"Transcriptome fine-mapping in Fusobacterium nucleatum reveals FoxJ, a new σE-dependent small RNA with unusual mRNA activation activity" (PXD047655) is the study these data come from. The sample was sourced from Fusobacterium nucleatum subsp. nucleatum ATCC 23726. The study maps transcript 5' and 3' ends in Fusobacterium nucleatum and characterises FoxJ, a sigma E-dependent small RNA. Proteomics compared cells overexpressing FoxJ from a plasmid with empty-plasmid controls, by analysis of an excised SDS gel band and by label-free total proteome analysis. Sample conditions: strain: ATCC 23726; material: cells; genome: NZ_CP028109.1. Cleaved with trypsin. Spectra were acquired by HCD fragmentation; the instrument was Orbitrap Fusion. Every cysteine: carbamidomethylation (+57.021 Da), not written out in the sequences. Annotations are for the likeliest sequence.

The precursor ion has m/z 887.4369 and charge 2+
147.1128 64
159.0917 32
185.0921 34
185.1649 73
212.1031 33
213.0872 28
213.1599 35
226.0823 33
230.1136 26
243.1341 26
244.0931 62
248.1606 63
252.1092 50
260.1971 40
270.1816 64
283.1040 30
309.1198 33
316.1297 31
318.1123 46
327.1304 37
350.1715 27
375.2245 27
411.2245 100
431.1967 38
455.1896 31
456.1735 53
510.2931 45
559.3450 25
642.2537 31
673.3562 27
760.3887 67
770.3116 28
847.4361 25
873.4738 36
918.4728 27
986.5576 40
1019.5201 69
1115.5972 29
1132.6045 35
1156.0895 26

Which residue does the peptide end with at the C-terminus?
Lysine, K.

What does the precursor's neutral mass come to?
1772.859 Da, obtained as 2 × (m/z − 1.00728).

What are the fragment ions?
- y1, 147.1128
- y2, 248.1606
- y3, 411.2245
- y4, 510.2931
- y5, 673.3562
- y6, 760.3887
- y7, 873.4738
- y8, 986.5576
- y9, 1115.5972
- b2, 230.1136
- b2-H2O, 212.1031
- b2-NH3, 213.0872
- b3-NH3, 327.1304
- b4-H2O, 455.1896
- b4-NH3, 456.1735
- b5-NH3, 642.2537
- b6-H2O, 770.3116
- int. NE-H2O, 226.0823
- int. EL, 243.1341
- int. NE, 244.0931
- int. EW, 316.1297
- int. SYV, 350.1715
- imm W, 159.0917

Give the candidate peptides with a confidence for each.
QTNEWELISYVYTK - 0.99
Probable co-eluting peptide: VIGMELITACQAIDLK [z=2] - b2 213.1599, y2 260.1971, b3 270.1816, y3 375.2245, y5 559.3450, y7 847.4361, y8 918.4728, y9 1019.5201, y10 1132.6045